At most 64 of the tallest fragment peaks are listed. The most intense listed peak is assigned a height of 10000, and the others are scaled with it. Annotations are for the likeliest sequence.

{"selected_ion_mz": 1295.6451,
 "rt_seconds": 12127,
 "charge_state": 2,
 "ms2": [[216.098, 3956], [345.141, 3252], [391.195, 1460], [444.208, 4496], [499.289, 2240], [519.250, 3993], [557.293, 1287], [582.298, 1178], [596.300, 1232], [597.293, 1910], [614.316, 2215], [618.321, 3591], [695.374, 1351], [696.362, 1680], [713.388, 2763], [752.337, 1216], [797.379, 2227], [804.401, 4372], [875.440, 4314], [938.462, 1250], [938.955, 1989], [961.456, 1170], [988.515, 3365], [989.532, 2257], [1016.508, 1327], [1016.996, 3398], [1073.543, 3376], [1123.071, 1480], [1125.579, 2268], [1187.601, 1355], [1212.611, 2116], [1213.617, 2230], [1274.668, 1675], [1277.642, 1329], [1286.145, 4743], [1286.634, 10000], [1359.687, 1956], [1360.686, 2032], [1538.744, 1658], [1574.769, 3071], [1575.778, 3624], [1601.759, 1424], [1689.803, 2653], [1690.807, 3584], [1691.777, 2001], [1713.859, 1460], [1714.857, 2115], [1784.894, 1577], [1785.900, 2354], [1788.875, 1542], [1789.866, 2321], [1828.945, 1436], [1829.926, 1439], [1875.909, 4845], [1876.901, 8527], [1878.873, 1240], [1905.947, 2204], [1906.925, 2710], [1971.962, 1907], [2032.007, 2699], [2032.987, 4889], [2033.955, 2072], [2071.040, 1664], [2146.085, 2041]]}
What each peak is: 216.098: b2; 345.141: b3; 444.208: b4; 557.293: b5; 596.300: b6-H2O; 597.293: b6-NH3; 614.316: b6; 695.374: b7-H2O; 696.362: b7-NH3; 713.388: b7; 1286.634: precursor-H2O^2; 1713.859: b16; 1714.857: b16 iso1; 1784.894: b17; 1785.900: b17 iso1
Proposed peptide: NTEVLGVSVDSQFSHLAW(ox)IQTSR (confidence 35%) or another sequence or form (confidence 65%)
Neutral mass: 2589.276 Da

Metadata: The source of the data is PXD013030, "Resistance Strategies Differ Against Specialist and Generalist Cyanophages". Recorded for this sample: organism: Synechococcus; treatment: cyanophage infection. The protease used was trypsin. Instrument: Q Exactive (fragmentation by HCD).